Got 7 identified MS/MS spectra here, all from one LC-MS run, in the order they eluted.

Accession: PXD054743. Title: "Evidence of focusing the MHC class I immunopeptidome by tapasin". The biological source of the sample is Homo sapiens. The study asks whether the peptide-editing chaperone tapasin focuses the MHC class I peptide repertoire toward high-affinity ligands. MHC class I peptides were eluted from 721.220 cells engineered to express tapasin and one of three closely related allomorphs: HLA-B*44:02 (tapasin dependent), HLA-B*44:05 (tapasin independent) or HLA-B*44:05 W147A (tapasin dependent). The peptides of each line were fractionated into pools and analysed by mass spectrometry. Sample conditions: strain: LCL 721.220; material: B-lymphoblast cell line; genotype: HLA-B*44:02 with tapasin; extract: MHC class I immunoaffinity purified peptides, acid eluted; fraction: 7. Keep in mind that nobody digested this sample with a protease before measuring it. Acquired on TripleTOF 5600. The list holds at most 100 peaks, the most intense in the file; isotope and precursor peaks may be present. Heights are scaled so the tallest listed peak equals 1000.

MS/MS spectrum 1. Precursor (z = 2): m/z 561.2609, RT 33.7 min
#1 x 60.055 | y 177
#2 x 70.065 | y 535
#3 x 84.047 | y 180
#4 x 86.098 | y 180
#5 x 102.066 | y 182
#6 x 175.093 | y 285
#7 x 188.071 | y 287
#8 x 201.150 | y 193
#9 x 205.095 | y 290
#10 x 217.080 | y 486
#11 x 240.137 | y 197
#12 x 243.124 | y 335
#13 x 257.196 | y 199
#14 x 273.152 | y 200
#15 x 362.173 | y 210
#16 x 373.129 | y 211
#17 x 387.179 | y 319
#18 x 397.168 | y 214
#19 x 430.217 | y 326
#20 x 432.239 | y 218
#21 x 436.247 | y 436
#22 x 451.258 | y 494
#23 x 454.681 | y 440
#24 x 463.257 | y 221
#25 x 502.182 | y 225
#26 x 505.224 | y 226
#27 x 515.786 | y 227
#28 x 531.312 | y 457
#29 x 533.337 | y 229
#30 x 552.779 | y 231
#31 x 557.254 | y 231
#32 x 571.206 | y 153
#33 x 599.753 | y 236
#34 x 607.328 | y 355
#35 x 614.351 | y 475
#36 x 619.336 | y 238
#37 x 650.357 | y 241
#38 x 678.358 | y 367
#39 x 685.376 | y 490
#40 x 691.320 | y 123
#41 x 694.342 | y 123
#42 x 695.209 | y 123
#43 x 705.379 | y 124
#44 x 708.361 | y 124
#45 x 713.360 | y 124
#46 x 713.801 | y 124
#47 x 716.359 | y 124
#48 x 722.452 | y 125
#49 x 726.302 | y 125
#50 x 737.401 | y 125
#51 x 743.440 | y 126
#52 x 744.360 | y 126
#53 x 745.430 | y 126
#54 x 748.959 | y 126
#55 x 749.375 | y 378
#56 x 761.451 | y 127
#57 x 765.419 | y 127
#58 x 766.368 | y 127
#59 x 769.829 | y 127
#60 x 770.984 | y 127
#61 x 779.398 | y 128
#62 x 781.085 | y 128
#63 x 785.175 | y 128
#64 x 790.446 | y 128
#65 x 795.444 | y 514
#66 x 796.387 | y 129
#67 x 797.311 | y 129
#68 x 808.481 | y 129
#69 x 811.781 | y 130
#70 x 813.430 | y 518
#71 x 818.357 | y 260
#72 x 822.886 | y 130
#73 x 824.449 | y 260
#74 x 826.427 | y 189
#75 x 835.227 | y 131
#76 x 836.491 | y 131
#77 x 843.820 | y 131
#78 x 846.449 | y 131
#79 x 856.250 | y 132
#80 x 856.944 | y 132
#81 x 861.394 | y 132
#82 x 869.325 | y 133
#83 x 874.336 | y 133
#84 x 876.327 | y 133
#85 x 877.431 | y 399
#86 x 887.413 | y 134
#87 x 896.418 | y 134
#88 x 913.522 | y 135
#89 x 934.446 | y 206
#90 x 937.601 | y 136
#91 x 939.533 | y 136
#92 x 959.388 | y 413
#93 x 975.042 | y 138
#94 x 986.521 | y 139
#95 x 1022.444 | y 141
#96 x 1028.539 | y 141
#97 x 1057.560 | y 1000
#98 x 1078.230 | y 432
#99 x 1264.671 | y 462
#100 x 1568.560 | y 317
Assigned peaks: y1 +W 205.095; y4 +ARV 531.312; y6 +AM[Oxidation] 749.375; y7 +Q 877.431; b3 +DEQ 373.129; b7 818.357; y6-CH4SO 685.376; y7-CH4SO 813.430; a2 217.080
Candidate peptides:
- DEQAM[Oxidation]ARVW: good, 90%
Mass error: +9.0 ppm; Species: Homo sapiens; Order not fixed by the main ion series: D1-E2, A4-M5, A6-R7

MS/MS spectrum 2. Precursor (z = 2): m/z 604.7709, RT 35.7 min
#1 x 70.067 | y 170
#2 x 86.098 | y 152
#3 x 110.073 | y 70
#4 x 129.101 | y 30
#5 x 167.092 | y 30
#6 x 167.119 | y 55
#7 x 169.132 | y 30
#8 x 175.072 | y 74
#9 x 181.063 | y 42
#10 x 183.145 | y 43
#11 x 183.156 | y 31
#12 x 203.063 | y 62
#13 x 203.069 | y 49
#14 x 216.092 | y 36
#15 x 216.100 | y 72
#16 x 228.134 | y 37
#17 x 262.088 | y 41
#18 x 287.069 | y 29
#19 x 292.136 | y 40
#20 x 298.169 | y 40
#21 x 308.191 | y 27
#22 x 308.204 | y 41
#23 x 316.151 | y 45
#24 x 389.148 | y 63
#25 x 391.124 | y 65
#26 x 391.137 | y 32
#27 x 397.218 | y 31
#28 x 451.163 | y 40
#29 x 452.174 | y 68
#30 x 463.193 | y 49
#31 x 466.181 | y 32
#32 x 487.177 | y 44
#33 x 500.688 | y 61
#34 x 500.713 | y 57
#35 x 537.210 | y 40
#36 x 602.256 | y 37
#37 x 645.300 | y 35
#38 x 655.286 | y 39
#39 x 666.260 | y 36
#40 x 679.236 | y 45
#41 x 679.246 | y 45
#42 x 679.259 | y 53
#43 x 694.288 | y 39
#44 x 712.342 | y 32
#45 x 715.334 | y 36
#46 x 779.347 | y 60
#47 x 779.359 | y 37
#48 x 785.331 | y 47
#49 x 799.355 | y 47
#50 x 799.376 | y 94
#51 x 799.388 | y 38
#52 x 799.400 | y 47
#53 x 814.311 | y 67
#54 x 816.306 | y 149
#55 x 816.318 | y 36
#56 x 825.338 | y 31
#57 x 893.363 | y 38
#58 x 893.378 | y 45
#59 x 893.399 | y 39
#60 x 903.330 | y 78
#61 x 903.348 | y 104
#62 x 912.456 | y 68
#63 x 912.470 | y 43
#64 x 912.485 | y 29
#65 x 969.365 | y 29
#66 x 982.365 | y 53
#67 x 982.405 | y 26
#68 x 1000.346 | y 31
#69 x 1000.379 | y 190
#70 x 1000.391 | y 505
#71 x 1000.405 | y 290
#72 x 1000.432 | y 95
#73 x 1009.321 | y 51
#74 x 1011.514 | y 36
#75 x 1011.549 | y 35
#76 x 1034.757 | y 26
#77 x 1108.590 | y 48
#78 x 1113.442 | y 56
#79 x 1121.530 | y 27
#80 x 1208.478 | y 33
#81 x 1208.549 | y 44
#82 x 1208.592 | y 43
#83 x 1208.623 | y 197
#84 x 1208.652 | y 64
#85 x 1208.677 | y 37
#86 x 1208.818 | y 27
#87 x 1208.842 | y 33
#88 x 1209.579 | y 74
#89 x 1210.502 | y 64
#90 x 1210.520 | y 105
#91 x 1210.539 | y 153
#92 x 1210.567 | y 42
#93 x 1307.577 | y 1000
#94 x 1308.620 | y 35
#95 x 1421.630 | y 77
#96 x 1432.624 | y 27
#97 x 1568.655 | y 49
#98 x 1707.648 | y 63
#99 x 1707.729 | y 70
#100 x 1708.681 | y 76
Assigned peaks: y3 +HM[Oxidation]Y 466.181; y4 +A 537.210; y5 +E 666.260; y6 +L 779.347; y7 +N 893.378; b2 +SD 203.069; b3 +L 316.151; b6-NH3 655.286; a2 175.072; imm. L/I 86.098; imm. H 110.073
Candidate peptides:
- SDLNLEAHM[Oxidation]Y: good, 90%
Mass error: +7.7 ppm; Species: Homo sapiens; Order not fixed by the main ion series: S1-D2, H8-Y10

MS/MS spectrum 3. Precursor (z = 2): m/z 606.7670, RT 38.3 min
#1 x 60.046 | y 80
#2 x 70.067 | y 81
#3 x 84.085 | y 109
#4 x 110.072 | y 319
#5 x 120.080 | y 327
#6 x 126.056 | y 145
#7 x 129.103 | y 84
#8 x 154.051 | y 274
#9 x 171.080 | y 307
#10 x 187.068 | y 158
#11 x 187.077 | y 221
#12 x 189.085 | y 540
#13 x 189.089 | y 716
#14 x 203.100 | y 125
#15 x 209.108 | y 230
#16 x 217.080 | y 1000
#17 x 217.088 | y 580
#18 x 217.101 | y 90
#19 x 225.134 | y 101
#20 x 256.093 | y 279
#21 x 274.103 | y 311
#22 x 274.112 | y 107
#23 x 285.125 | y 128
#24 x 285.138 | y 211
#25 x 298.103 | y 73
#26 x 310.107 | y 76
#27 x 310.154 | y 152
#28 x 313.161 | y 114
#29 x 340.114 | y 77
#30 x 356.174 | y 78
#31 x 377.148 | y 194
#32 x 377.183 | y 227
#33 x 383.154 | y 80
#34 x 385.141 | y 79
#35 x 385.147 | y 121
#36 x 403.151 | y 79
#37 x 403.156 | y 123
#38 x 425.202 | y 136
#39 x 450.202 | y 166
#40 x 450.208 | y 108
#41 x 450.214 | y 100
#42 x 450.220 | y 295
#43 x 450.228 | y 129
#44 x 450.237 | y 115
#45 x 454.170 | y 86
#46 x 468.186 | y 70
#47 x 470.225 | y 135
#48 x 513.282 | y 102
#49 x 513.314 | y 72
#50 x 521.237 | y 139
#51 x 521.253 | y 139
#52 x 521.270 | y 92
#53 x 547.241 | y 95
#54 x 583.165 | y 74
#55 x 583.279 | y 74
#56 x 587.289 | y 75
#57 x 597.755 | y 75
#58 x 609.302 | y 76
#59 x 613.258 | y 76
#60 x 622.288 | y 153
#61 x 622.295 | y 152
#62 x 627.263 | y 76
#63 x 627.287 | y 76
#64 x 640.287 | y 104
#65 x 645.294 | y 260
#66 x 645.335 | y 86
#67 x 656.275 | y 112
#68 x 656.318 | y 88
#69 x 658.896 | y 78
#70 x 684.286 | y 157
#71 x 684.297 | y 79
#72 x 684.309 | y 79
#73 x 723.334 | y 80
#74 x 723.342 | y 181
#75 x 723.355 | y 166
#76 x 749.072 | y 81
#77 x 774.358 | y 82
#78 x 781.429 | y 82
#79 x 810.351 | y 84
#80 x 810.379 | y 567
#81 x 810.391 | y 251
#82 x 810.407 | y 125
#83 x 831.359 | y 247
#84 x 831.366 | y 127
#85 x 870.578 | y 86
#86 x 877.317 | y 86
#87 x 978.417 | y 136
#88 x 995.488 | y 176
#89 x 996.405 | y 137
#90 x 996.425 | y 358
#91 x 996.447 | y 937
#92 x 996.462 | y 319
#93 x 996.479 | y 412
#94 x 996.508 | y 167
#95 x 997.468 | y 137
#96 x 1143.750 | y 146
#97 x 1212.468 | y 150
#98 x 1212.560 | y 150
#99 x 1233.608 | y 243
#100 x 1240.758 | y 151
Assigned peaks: y2 +FF 313.161; y3 +H 450.214; y4 +A 521.253; y5 +T 622.295; y6 +T 723.342; y7 +S 810.379; y9 +GE 996.447; b2 +SE 217.080; b3 +G 274.103; b4 +E 403.151; y9-H2O 978.417; b3-H2O 256.093; b4-H2O 385.141; a2 189.085; precursor-H2O^2 597.755; int. TAH 310.154; int. AHF 356.174; imm. H 110.072; imm. F 120.080
Candidate peptides:
- SEGESTTAHFF: firm, 99%
Mass error: +8.2 ppm; Species: Homo sapiens; Order not fixed by the main ion series: S1-E2

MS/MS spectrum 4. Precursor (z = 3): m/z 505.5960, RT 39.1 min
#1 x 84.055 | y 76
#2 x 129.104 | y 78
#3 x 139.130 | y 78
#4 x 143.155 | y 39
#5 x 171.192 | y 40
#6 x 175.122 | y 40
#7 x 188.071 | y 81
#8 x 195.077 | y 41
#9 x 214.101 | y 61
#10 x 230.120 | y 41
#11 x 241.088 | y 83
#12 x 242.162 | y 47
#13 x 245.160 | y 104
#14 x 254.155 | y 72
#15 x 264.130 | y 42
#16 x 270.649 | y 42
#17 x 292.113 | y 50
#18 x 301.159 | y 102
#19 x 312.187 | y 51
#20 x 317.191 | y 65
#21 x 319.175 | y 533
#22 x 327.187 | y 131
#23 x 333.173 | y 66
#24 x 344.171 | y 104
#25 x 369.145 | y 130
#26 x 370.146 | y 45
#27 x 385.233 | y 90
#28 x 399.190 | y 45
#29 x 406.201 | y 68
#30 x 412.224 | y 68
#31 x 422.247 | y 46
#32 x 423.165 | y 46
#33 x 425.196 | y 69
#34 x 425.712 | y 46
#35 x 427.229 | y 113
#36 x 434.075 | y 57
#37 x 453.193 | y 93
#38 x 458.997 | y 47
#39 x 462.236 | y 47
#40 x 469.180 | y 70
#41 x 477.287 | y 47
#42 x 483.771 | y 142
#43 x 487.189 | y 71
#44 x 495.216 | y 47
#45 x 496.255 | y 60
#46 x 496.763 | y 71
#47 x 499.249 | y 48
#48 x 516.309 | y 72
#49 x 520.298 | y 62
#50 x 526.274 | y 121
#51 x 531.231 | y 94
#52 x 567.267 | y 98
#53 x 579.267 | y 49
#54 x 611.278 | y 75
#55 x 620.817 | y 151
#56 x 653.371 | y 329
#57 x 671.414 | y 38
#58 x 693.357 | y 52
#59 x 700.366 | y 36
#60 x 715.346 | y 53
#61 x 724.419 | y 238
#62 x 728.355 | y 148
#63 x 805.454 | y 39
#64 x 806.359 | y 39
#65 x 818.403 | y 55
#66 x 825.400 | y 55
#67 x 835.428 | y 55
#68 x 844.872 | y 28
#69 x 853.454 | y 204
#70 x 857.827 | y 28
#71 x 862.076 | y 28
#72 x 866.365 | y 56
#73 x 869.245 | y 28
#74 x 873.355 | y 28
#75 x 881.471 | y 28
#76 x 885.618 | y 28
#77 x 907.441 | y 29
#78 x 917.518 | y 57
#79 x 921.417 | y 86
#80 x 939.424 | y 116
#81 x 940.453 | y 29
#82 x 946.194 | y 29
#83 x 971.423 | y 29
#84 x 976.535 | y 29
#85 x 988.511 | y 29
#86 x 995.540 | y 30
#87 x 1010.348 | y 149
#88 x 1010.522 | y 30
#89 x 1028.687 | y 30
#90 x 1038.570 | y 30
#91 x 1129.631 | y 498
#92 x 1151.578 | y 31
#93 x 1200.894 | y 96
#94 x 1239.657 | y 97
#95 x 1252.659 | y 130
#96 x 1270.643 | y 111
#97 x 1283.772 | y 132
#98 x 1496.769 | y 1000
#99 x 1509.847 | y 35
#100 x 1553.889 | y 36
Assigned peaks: y4 516.309; y5 +H 653.371; y5^2 327.187; y6 +A 724.419; y7 +E 853.454; y7^2 427.229; y8^2 +L 483.771; y7-H2O 835.428; y10-H2O 1239.657; y10-NH3^2 620.817; b3-NH3 369.145; b3-NH3+i 370.146
Candidate peptides:
- QEQYLEAHDRLL: good, 90%
Mass error: +9.0 ppm; Species: Homo sapiens; Order not fixed by the main ion series: Q1-Y4, D9-L12

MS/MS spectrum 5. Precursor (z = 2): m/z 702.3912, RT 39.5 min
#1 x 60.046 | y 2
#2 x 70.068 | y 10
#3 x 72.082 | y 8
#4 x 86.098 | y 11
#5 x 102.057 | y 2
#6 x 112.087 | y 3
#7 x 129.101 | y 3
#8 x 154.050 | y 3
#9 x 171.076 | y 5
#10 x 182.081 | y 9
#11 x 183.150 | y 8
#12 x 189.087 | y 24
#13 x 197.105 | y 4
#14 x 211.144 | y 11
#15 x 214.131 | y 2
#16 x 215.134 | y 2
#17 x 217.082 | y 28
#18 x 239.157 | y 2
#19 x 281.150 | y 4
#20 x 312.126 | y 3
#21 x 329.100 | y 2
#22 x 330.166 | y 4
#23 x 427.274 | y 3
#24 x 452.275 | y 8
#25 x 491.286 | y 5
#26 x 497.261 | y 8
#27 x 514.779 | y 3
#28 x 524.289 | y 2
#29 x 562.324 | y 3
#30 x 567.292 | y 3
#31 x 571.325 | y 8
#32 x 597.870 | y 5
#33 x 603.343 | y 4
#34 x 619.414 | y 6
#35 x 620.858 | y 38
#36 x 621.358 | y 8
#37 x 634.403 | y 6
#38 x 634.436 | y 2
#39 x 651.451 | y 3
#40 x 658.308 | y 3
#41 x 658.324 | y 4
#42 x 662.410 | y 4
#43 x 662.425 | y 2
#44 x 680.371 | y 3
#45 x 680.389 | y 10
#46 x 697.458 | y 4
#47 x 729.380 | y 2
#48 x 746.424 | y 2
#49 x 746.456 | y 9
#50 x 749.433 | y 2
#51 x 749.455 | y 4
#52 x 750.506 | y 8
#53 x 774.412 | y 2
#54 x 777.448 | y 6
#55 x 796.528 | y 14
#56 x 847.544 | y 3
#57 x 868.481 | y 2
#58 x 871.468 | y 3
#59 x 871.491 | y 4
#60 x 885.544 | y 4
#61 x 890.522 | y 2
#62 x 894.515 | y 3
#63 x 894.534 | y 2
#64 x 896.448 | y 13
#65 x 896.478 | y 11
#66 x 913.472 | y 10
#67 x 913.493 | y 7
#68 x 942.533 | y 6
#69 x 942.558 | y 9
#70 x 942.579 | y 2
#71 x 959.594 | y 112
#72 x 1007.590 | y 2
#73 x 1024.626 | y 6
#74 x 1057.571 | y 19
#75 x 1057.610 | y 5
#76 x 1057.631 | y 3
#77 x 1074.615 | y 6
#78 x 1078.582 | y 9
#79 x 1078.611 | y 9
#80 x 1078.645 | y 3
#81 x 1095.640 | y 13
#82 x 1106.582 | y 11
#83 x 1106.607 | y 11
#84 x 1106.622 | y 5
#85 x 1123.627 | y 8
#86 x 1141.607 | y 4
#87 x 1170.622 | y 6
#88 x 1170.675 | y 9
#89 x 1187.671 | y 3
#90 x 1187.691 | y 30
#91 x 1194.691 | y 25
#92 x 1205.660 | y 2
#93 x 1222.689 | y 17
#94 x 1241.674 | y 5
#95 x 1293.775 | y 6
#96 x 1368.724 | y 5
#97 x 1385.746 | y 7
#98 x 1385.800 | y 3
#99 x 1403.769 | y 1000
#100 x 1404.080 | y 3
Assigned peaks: y1 +Y 182.081; y2 +V 281.150; y4 +PL 491.286; y6 +VR 746.456; y9 +DGR 1074.615; y10 +L 1187.691; b2 +SE 217.082; b3 +L 330.166; b8 913.493; b10 +PL 1123.627; b11 +V 1222.689; y8-NH3 942.558; y9-NH3 1057.571; y10-NH3 1170.675; b9-NH3^2 497.261; b10-NH3 1106.607; b11-NH3 1205.660; a2 189.087; a11 1194.691; precursor 1403.769; imm. V 72.082; imm. L/I 86.098; imm. R-NH3 112.087
Candidate peptides:
- SELDGRVRPLVY: good, 90%
Mass error: +7.8 ppm; Species: Homo sapiens; Order not fixed by the main ion series: S1-E2, D4-R6, V7-R8, P9-L10

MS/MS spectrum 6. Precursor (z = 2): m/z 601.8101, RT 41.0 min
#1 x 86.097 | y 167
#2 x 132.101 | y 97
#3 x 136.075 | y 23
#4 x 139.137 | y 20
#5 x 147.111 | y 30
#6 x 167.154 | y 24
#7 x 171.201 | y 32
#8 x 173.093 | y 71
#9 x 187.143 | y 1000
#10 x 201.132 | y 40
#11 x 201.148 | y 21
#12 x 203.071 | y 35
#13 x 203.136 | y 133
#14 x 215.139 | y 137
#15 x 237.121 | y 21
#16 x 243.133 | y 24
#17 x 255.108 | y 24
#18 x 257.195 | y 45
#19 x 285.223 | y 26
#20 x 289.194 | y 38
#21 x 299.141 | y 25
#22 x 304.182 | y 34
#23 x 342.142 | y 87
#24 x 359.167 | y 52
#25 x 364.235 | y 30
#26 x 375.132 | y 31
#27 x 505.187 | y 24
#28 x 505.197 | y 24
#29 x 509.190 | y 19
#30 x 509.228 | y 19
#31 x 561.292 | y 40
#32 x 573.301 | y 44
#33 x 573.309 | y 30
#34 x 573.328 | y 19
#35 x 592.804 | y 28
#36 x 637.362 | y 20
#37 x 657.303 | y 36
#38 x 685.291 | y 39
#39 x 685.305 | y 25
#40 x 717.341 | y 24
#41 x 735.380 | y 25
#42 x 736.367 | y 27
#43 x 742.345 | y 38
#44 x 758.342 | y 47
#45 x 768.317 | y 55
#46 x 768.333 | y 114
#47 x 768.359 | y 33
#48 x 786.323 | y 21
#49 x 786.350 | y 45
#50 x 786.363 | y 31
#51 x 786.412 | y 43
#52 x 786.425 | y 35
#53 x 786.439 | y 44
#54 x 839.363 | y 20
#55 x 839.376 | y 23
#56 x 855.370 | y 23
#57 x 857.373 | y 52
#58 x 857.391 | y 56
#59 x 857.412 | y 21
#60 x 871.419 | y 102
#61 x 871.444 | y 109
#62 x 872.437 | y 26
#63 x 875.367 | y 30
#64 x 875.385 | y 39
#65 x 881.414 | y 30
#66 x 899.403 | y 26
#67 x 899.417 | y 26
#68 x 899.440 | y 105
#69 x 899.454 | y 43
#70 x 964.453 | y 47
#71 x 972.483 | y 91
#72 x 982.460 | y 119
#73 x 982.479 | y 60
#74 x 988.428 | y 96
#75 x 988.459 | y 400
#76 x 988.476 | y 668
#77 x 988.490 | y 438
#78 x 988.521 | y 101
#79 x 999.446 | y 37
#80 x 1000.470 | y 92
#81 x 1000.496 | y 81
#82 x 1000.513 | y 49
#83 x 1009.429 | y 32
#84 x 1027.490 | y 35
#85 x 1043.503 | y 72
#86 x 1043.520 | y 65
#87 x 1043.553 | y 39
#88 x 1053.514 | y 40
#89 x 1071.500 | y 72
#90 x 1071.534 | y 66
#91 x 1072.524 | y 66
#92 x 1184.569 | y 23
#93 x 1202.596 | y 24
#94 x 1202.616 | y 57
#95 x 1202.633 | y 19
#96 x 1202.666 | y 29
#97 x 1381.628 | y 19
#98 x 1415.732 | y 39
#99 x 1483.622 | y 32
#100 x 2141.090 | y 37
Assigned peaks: y1 +L 132.101; y2 +A 203.136; y3 +T 304.182; y6 +RYY 786.412; y8 +SD 988.476; b2 +TI 215.139; b5 +SDR 573.301; b6 +Y 736.367; b7 +Y 899.417; b8 +T 1000.470; b9 +A 1071.500; b7-H2O 881.414; b8-H2O 982.460; b9-H2O 1053.514; a2 187.143; precursor-H2O^2 592.804; precursor 1202.596; int. SDR 359.167; imm. L/I 86.097; imm. Y 136.075
Candidate peptides:
- TISDRYYTAL: firm, 99%
Mass error: +6.4 ppm; Species: Homo sapiens; Order not fixed by the main ion series: T1-I2, S3-D4

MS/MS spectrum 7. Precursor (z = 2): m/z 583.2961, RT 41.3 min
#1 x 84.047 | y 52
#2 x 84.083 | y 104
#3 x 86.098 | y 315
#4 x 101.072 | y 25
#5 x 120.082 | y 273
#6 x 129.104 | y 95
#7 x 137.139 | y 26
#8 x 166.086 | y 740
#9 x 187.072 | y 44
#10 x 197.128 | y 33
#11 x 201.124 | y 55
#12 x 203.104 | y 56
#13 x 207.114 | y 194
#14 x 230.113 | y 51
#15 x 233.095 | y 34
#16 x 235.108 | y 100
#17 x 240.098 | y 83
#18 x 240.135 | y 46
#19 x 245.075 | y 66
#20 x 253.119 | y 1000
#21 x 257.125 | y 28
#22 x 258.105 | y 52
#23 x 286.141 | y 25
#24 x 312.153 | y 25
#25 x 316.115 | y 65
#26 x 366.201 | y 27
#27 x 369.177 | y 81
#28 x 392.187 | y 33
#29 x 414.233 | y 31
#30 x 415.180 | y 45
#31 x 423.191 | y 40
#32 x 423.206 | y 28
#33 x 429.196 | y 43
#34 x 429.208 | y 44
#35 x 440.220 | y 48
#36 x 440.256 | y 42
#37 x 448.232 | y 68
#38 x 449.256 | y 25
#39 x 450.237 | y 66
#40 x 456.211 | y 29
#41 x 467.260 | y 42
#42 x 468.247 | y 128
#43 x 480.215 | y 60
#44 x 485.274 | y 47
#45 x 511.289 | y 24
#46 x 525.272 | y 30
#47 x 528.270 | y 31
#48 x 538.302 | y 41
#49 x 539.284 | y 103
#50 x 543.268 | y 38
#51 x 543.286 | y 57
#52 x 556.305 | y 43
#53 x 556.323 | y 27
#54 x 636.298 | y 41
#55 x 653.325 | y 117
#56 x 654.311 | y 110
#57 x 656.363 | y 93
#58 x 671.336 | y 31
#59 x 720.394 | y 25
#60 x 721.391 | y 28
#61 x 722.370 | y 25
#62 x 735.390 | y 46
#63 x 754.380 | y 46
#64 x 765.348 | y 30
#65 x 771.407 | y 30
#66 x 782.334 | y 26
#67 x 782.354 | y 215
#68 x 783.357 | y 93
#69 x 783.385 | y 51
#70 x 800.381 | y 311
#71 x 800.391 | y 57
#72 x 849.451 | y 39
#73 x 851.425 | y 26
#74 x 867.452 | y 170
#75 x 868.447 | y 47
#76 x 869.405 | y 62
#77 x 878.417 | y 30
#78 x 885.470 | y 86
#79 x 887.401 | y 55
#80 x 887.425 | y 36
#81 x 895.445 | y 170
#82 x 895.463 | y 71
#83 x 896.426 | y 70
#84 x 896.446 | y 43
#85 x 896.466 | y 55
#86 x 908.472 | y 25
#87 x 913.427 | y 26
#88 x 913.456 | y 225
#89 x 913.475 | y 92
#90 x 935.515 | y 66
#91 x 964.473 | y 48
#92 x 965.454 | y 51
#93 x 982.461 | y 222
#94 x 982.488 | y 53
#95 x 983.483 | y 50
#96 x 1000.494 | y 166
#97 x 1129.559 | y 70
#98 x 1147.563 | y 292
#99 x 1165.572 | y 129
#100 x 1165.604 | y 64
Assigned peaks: y1 +F 166.086; y2 +S 253.119; y3 +I 366.201; y8 908.472; b2 +QE 258.105; b4 +KV 485.274; b5 +A 556.305; b6 +D 671.336; b7 +E 800.381; b8 +I 913.456; b9 +S 1000.494; y2-H2O 235.108; b2-H2O 240.098; b3-NH3 369.177; b4-H2O 467.260; b4-NH3 468.247; b5-H2O 538.302; b5-NH3 539.284; b6-H2O 653.325; b6-NH3 654.311; b7-H2O 782.354; b7-NH3^2 392.187; b8-H2O 895.445; b8-NH3 896.426; b8-H2O^2 448.232; b9-H2O 982.488; a1 101.072; a2 230.113; a8 885.470; precursor 1165.572; int. AD 187.072; int. IS 201.124; int. DE 245.075; int. VAD 286.141; int. ADE 316.115; int. KVAD 414.233; int. VADE 415.180; int. ADEI 429.196; imm. L/I 86.098; imm. F 120.082; b7-H2O+i 783.357; b8-H2O+i 896.446; b9-H2O+i 983.483
Candidate peptides:
- QEKVADEISF: firm, 99%
Mass error: +9.8 ppm; Species: Homo sapiens; Order not fixed by the main ion series: Q1-E2, K3-V4